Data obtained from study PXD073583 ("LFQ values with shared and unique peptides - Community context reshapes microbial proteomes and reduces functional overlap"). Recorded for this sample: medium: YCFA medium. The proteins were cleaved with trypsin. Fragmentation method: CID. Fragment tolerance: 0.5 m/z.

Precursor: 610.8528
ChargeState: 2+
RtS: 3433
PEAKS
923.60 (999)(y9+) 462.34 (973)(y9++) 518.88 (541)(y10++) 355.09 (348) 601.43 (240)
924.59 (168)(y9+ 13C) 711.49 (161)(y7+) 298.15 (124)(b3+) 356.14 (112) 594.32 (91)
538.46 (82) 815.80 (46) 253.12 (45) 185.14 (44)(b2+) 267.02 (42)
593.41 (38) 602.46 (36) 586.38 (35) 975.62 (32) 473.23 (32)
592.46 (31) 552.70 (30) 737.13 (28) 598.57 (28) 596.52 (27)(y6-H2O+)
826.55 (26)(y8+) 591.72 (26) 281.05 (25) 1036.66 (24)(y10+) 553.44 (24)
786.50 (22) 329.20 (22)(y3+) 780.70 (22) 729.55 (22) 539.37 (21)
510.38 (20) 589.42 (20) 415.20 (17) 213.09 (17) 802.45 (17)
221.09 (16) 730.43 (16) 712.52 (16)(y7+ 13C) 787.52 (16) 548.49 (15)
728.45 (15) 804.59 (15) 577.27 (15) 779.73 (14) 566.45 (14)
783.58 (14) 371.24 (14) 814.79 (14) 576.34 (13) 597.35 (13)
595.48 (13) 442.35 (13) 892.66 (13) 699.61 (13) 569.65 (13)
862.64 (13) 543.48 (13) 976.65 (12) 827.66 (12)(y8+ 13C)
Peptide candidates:
* ALLPDPATLGPR 99%
Modified residues: none
Chemical formula: C55H93N15O16
Calculated mass: 1219.6925 Da
Precursor error: -1.2 ppm
Share of listed intensity explained: 63%
Protein: Saccharopine dehydrogenase (NAD+, L-lysine forming) (SAMN02745229_00758, A0A1M5UVC7)
Location: 309-320
Taxon: Butyrivibrio fibrisolvens
Measured neutral mass: 1219.691 Da
Order not fixed by the main ion series: A1-L2, P6-L9, G10-R12